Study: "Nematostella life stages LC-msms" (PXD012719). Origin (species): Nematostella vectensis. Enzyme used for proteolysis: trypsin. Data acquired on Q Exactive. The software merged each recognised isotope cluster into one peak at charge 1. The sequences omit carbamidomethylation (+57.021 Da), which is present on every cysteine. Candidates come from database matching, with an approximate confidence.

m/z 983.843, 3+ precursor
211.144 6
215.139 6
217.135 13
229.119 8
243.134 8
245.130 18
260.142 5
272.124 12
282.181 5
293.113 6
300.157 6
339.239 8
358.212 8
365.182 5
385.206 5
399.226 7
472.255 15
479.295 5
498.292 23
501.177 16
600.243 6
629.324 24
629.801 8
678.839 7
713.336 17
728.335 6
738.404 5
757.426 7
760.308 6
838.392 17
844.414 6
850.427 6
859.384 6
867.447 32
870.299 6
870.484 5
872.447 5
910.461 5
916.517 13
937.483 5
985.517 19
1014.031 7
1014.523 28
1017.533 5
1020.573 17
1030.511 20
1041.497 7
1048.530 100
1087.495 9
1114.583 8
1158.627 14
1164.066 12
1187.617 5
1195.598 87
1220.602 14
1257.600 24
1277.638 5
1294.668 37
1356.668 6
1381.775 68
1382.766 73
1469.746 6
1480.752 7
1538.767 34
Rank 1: GILDVMKPCQDVLSVVFPIKLDNGEY (high, 90%)
Cleavages seen: 12 of 25
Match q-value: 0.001
Taxon: Nematostella vectensis
Observed mass: 2948.507 Da
Residues the ladder does not order: G1-D4, P8-C9, Q10-D11, S14-V15, P18-I19, K20-Y26
Annotated peaks:
1048.530	y9
1195.598	y10
1294.668	y11
1538.767	b14-H2O
1014.523	b9
1257.600	b11
629.324	b6
498.292	b5
1030.511	y9-H2O
245.130	internal-FP
838.392	y7
501.177	internal-PCQD
217.135	internal-FP-CO
339.239	internal-PIK
358.212	internal-FPI
229.119	internal-LD
757.426	b7
399.226	b4
1480.752	y13
678.839	b12 2+
1356.668	b12
211.144	internal-PI
1469.746	b13
600.243	internal-PCQDV
293.113	y2-H2O
260.142	internal-MK
1277.638	y11-NH3